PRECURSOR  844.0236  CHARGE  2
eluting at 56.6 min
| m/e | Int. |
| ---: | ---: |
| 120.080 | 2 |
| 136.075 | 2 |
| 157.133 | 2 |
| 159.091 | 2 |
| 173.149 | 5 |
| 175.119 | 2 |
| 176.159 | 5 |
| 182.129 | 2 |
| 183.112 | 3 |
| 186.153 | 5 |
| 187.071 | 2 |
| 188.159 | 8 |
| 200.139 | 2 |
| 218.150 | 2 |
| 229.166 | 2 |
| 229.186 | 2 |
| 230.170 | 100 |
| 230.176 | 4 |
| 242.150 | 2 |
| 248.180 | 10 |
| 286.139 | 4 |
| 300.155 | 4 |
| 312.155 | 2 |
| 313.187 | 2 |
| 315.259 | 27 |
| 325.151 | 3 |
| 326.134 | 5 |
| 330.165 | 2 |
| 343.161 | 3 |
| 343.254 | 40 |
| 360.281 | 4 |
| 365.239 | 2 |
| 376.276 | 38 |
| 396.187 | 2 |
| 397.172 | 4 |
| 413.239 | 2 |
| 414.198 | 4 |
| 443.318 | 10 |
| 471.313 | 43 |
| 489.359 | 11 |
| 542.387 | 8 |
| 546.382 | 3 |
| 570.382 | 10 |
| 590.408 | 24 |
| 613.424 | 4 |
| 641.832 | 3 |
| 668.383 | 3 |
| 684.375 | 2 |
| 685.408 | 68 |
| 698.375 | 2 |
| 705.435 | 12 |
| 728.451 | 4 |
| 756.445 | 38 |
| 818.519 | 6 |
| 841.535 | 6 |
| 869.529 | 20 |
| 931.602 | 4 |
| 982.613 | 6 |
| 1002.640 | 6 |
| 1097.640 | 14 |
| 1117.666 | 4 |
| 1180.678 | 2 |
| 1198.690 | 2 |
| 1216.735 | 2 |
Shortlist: {"(tmt)-LQVDALIDTIK(tmt)": 0.99}
Mods: a TMT 6/10/11-plex tag on the N-terminus and a TMT 6/10/11-plex tag on K11; Mass error: -0.4 ppm; Share of listed intensity explained: 84%; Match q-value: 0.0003; From protein: Unconventional myosin-XVIIIa (Myo18a, D3ZFD0); Protein positions: 1017-1027; Order not fixed by the main ion series: none
Peak identities: whole tag at 230.170; b4 at 685.408; b2 at 471.313; b1 at 343.254; b5 at 756.445; y1 at 376.276; a1 at 315.259; y3 at 590.408; b6 at 869.529; b8 at 1097.640; y4 at 705.435; y2 at 489.359; b3 at 570.382; a2 at 443.318; a3 at 542.387; b7 at 982.613; y5 at 818.519; a6 at 841.535; y7 at 1002.640; a5 at 728.451; int(VDA) at 286.139; int(QVDA) at 414.198; y6 at 931.602; int(DAL) at 300.155; y8 at 1117.666; b4-NH3 at 668.383; int(QVD) at 343.161; b9 at 1198.690; int(DA) at 187.071; b9-H2O at 1180.678; int(IDT-H2O) at 312.155; int(DALI) at 413.239; y9 at 1216.735; int(IDT) at 330.165

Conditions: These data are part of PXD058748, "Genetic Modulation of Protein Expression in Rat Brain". In terms of species, the sample is from Rattus norvegicus. Conditions of this sample: material: whole brain. Protein digestion was performed with trypsin. Mass spectrometer: Orbitrap Fusion. Fragmentation method: HCD.